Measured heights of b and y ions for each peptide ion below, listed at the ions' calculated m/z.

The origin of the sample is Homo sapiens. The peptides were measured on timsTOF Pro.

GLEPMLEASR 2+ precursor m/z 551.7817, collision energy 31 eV
300.155	454	b3
333.188	235	y3
462.231	345	y4
575.315	592	y5
706.355	744	y6
803.408	999	y7
932.451	270	y8

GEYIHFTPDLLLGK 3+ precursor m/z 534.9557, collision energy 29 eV
204.134	984	y2
317.218	999	y3
430.302	422	y4
543.386	370	y5
570.824	896	y10^2
600.278	511	b5
658.413	511	y6
708.898	740	y12^2
747.346	918	b6
755.466	836	y7
848.394	674	b7
856.514	459	y8
1003.582	474	y9
1060.473	259	b9
1173.557	718	b10

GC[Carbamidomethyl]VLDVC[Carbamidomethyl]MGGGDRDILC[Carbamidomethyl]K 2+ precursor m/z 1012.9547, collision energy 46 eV
307.143	999	y2
317.128	62	b3
420.228	555	y3
430.212	541	b4
533.312	638	y4
545.239	423	b5
644.307	458	b6
804.338	513	b7
804.440	465	y6
919.467	347	y7
976.488	444	y8
1033.510	736	y9
1090.531	881	y10
1221.470	541	b12
1221.571	416	y11
1381.602	749	y12
1480.671	611	y13
1605.682	76	b15

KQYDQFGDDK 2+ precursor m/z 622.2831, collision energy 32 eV
420.224	488	b3
434.188	541	y4
581.257	999	y5
709.315	572	y6
810.378	373	b6
824.342	439	y7
982.427	283	b8
987.405	391	y8
1097.453	331	b9

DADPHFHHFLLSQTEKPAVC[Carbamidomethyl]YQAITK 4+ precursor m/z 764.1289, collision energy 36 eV
248.160	416	y2
442.221	999	y7^2
536.210	467	b5
552.736	591	b9^2
575.800	605	y10^2
609.278	737	b10^2
665.820	518	b11^2
723.404	583	y6
818.922	489	y14^2
820.337	510	b7
862.438	591	y15^2
883.434	343	y7
888.410	561	b15^2
918.980	962	y16^2
982.503	787	y8
1049.056	627	y18^2
1150.593	328	y10